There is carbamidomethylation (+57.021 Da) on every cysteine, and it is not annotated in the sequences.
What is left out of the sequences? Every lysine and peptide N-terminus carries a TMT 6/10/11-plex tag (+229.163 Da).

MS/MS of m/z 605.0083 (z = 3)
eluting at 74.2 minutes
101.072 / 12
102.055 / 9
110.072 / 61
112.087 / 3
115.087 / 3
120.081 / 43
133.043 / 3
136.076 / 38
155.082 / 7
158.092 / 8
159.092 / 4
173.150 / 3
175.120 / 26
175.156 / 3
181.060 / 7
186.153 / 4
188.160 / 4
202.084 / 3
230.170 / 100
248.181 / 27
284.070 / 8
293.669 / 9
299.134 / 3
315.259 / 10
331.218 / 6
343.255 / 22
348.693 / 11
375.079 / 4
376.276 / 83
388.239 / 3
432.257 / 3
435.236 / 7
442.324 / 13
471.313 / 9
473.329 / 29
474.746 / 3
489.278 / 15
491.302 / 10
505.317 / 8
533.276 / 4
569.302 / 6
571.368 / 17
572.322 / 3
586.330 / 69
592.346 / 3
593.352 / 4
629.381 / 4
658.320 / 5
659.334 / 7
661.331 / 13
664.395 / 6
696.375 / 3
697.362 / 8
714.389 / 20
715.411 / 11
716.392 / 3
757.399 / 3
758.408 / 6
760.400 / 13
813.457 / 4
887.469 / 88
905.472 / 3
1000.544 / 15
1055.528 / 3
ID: LVESGGDLVQPGGSLR - 99%
Mods: only the fixed ones | Molecular formula: C75[13C]4H134N21[15N]O26 | Calculated mass: 1811.9944 Da | Mass error: +4.8 ppm | Backbone bonds with an ion: 11 of 15 | Residues whose order the peaks leave open: S4-G5, G6-D7, G13-L15
Peaks accounted for: 101.072 is imm Q, 102.055 is imm E, 112.087 is imm R-NH3, 158.092 is y1-NH3, 175.120 is y1, 202.084 is internal SGG, 230.170 is whole tag, 293.669 is y6++, 299.134 is internal PGGS, 315.259 is a1, 343.255 is b1, 348.693 is y7-H2O++, 432.257 is y4, 442.324 is b2, 489.278 is y5, 569.302 is y6-NH3, 571.368 is b3, 586.330 is y6, 696.375 is y7-H2O, 697.362 is y7-NH3, 714.389 is y7, 715.411 is b5, 813.457 is y8, 887.469 is b7, 1000.544 is b8

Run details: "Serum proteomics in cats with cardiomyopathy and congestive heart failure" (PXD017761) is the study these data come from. Biological source: Felis catus. The sample: material: serum. The proteins underwent trypsin digestion. Instrument used: Q Exactive.